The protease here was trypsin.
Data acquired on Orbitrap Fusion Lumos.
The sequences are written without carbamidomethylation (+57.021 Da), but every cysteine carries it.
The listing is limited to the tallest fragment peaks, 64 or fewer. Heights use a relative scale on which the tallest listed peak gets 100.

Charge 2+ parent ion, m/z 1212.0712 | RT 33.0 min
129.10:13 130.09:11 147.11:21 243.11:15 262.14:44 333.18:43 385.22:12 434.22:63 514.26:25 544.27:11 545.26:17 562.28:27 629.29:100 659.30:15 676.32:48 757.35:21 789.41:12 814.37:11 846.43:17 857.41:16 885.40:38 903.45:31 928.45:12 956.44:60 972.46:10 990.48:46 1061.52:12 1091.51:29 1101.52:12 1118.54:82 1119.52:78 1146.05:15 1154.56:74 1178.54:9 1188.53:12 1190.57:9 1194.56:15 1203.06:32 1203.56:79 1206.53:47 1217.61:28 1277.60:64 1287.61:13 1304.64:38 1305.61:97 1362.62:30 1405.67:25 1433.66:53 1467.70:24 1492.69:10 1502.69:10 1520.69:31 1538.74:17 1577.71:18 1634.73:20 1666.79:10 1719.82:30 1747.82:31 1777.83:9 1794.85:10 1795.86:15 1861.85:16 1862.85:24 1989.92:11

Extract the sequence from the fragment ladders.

Taking the precursor at m/z 1212.0712 with its charge of 2+, we get a neutral mass of 2422.128 Da.

y series | from C-terminus | start H2O + H+ (19.018):
y1 147.11: +128.09 = K
y2 262.14: +115.03 = D
y3 333.18: +71.04 = A
y4 434.22: +101.04 = T
y5 562.28: +128.06 = Q
y6 676.32: +114.04 = N
y7 789.41: +113.09 = L/I
y8 846.43: +57.02 = G
y9 903.45: +57.02 = G
y10 990.48: +87.03 = S
y11 1061.52: +71.04 = A
y12 1118.54: +57.02 = G
y13 1217.61: +99.07 = V
y14 1304.64: +87.03 = S
y15 1467.70: +163.06 = Y
y16 1538.74: +71.04 = A
y(n) 1666.79: +128.05 = a gap that may be Q, or A + G (this step gives no order)
y(n) 1794.85: +128.06 = Q
Remainder from the last y ion to MH+: 628.29 = a gap, left open

b ladder (N-terminus first), start = proton (1.007):
b(n) 385.22: +384.21 = a gap, left open
b(n) 514.26: +129.04 = E
b(n) 629.29: +115.03 = D
b(n) 757.35: +128.06 = Q
b(n) 814.37: +57.02 = G
b(n) 885.40: +71.03 = A
b(n) 956.44: +71.04 = A
b(n) 1206.53: +250.09 = a gap that may be S + Y (this step gives no order)
b(n) 1305.61: +99.08 = V
b(n) 1362.62: +57.01 = G
b(n) 1433.66: +71.04 = A
b(n) 1520.69: +87.03 = S
b(n) 1577.71: +57.02 = G
b(n) 1634.73: +57.02 = G
b(n) 1747.82: +113.09 = L/I
b(n) 1861.85: +114.03 = N
b(n) 1989.92: +128.07 = Q

Putting the steps together: <384.21>EDQGAAYSVGASGGLNQTADK. This is not a full sequence. L is written for L/I.

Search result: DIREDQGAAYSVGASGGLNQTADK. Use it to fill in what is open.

- DIR: calculated 384.212, observed 384.21
The peptide's calculated mass is 2422.136 Da.

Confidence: firm
Interpreted peaks:
  129.10 y(1)-H2O
  130.09 y(1)-NH3
  147.11 y(1)
  243.11 NQ internal
  262.14 y(2)
  333.18 y(3)
  385.22 b(3)
  434.22 y(4)
  514.26 b(4)
  544.27 y(5)-H2O
  545.26 y(5)-NH3
  562.28 y(5)
  629.29 b(5)
  659.30 y(6)-NH3
  676.32 y(6)
  757.35 b(6)
  789.41 y(7)
  814.37 b(7)
  846.43 y(8)
  857.41 a(8)
  885.40 b(8)
  903.45 y(9)
  928.45 a(9)
  956.44 b(9)
  990.48 y(10)
  1061.52 y(11)
  1118.54 y(12)
  1146.05 y(23)-NH3++
  1154.56 y(23)++
  1178.54 a(11)
  1188.53 b(11)-H2O
  1203.06 p-H2O++
  1203.56 p-NH3++
  1206.53 b(11)
  1217.61 y(13)
  1277.60 a(12)
  1304.64 y(14)
  1305.61 b(12)
  1362.62 b(13)
  1405.67 a(14)
  1433.66 b(14)
  1467.70 y(15)
  1492.69 a(15)
  1502.69 b(15)-H2O
  1520.69 b(15)
  1538.74 y(16)
  1577.71 b(16)
  1634.73 b(17)
  1666.79 y(18)
  1719.82 a(18)
  1747.82 b(18)
  1777.83 y(19)-NH3
  1794.85 y(19)
  1795.86 y(19) iso1
  1861.85 b(19)
  1862.85 b(19) iso1
  1989.92 b(20)